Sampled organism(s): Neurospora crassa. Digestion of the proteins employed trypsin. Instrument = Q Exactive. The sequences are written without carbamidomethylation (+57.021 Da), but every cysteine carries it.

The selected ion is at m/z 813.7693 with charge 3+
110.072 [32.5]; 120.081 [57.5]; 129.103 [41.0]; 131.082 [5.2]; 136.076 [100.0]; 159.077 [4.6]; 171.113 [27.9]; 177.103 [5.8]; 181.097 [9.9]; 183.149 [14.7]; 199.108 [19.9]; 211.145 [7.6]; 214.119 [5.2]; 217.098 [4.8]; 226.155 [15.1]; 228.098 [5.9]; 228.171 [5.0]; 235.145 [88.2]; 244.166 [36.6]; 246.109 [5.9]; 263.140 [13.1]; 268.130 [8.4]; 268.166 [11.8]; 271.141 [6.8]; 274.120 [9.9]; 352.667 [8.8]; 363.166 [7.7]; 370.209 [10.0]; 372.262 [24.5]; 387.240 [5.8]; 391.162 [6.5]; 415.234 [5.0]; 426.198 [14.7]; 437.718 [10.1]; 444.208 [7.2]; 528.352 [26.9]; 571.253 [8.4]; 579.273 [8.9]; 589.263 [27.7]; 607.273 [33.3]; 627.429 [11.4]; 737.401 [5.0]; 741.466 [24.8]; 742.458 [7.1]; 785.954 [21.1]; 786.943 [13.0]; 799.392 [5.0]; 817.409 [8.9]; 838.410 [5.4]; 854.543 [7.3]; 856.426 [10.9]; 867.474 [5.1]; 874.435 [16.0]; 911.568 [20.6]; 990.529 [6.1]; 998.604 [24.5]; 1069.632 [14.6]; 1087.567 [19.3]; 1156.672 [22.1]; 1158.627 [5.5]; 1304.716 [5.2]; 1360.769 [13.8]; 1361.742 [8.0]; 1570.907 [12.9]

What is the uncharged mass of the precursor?
M = (m/z − 1.00728) × 3 = 2438.286 Da.

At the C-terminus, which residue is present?
Lysine, symbol K.

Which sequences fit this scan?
{"YVPTSGTYPLGFSASGINVGVKPK": "99%"}

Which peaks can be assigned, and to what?
mz,ion
244.166,y(2)
372.262,y(3)
528.352,y(5)
627.429,y(6)
741.466,y(7)
854.543,y(8)
911.568,y(9)
998.604,y(10)
1069.632,y(11)
1156.672,y(12)
1360.769,y(14)
1570.907,y(16)
785.954,y(16)²⁺
867.474,y(17)²⁺
263.140,b(2)
129.103,y(1)-H2O
226.155,y(2)-H2O
235.145,a(2)
131.082,int(GT-CO)
159.077,int(GT)
171.113,int(LG)
181.097,int(PT-H2O)
183.149,int(PL-CO)
199.108,int(PT)
211.145,int(PL)
214.119,int(NV)
228.098,int(TSG-H2O)
228.171,int(VK)
246.109,int(TSG)
268.166,int(PLG)
271.141,int(NVG)
363.166,int(GFSA)
370.209,int(NVGV)
415.234,int(PLGF)
444.208,int(PTSGT)
607.273,int(PTSGTY)
120.081,imm(F)
136.076,imm(Y)

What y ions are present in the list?
y2, y3, y5, y6, y7, y8, y9, y10, y11, y12, y14, y16 and y17.

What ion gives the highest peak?
The m/z 136.076 peak is imm(Y), meaning the immonium ion of tyrosine.